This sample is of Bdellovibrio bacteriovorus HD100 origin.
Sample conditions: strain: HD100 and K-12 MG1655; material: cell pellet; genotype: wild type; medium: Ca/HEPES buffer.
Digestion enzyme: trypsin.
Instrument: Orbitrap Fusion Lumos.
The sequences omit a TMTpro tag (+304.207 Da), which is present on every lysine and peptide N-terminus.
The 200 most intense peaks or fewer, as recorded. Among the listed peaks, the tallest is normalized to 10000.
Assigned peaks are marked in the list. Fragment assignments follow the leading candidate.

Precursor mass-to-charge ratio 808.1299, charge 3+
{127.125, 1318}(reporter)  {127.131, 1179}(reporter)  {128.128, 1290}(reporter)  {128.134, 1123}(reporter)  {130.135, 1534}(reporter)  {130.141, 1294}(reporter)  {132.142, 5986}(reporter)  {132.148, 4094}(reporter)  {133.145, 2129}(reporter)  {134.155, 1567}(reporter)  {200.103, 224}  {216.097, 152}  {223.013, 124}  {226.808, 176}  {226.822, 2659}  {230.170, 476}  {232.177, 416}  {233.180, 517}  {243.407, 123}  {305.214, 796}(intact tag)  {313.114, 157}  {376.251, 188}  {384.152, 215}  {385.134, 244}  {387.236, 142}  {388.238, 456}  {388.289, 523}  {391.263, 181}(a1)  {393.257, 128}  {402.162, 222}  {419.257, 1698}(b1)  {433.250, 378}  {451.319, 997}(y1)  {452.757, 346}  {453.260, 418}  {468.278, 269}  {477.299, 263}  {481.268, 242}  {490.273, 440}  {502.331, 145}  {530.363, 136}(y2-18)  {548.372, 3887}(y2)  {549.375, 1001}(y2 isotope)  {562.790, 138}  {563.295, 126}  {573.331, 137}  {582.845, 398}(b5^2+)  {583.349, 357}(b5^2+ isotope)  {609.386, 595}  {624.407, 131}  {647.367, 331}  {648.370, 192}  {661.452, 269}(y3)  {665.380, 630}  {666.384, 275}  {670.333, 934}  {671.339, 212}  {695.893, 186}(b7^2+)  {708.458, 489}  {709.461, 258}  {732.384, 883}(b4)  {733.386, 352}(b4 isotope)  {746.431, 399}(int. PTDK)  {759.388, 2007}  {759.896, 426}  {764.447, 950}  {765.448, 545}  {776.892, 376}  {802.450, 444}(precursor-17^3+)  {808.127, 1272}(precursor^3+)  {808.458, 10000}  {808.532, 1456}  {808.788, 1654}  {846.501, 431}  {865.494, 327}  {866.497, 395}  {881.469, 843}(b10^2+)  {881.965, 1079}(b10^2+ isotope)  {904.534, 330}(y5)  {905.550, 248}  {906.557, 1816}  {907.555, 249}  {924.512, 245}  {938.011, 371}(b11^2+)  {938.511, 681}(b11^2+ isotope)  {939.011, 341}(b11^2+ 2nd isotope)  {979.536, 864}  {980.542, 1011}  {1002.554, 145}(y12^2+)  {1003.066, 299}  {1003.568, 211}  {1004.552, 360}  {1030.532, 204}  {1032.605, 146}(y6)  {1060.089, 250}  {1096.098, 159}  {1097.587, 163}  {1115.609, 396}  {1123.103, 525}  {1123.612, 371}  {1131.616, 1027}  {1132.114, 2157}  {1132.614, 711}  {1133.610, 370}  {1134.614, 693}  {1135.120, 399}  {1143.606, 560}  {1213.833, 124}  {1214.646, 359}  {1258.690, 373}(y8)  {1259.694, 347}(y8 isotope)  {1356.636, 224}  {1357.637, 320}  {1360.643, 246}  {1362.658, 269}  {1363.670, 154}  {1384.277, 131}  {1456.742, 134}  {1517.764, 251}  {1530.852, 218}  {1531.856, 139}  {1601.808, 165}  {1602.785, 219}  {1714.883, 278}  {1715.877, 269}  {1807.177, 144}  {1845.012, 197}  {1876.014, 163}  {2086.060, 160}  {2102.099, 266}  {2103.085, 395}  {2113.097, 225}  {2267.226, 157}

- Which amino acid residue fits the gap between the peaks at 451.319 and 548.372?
  Difference 97.053, in line with proline (P) (residue mass 97.053).

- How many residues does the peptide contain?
  Number of residues: 13.

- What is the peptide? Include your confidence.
  NPTDKPEQENIPK
ID confidence: almost certain, 99%

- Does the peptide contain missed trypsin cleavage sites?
  No missed cleavages.

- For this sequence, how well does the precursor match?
  A theoretical m/z of 808.1301 puts the error at -0.3 ppm.

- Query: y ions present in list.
  y1, y2, y3, y5, y6, y8 and y12.